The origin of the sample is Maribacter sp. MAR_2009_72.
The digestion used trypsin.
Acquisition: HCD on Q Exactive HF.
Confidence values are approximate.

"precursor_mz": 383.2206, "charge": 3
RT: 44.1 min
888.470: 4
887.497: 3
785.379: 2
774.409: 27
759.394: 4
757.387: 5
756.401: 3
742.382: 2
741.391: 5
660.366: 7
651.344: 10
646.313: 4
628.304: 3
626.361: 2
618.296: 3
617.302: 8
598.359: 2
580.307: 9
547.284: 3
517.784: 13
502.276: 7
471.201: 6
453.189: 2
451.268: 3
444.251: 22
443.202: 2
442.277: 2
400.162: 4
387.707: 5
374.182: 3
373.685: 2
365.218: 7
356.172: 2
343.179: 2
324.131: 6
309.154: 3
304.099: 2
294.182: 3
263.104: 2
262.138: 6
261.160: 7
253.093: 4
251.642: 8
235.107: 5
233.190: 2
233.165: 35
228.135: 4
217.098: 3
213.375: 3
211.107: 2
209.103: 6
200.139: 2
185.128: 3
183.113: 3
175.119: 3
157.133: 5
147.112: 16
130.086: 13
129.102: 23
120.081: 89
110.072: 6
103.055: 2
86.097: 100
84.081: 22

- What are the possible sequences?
  LFLNLREDK - high

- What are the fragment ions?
  86.097 imm(L/I), 120.081 imm(F), 233.165 a2, 774.409 y6, 129.102 y1-H2O, 84.081 imm(K-NH3), 444.251 y7^2+, 147.112 y1, 130.086 y1-NH3, 517.784 y8^2+, 261.160 b2, 660.366 y5, 262.138 y2, 387.707 y6^2+, 757.387 y6-NH3, 228.135 int LN, 887.497 y7, 547.284 y4, 756.401 y6-H2O, 200.139 int LN-CO